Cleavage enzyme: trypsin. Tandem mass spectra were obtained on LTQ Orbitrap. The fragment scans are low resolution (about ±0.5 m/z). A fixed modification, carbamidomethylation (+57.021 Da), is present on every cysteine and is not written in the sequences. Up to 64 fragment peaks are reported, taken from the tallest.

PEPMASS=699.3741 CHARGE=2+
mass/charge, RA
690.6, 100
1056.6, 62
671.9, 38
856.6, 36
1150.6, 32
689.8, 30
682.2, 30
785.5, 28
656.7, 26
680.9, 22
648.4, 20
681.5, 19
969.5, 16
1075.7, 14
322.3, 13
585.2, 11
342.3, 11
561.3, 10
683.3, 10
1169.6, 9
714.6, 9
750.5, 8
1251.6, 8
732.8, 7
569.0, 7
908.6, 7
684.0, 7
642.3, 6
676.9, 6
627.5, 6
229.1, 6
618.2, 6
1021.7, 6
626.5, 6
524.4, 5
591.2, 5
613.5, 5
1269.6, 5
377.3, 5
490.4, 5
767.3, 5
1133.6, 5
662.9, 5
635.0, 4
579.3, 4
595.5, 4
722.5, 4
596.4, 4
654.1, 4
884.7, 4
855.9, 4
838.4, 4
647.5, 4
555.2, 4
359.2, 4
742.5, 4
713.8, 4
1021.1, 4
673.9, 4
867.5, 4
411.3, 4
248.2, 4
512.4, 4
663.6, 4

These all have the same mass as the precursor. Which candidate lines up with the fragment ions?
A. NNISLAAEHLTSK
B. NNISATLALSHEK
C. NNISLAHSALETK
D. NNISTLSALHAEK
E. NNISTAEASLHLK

Result: C, NNISLAHSALETK. b and y ions matched to peaks: 14 for A, 14 for B, 21 for C, 10 for D and 9 for E.

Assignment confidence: 99%
Ion assignments:
- 229.1: b2
- 248.2: y2
- 342.3: b3
- 359.2: y3-H2O
- 377.3: y3
- 411.3: b4-H2O
- 490.4: y4
- 524.4: b5-H2O
- 561.3: y5
- 585.2: y11++ or a6
- 613.5: b6
- 648.4: y6
- 690.6: p-H2O++
- 722.5: a7
- 750.5: b7
- 767.3: y7-H2O
- 785.5: y7
- 838.4: y8-H2O
- 856.6: y8
- 908.6: b9
- 969.5: y9
- 1021.7: b10
- 1056.6: y10
- 1133.6: b11-NH3
- 1150.6: b11
- 1169.6: y11
- 1251.6: b12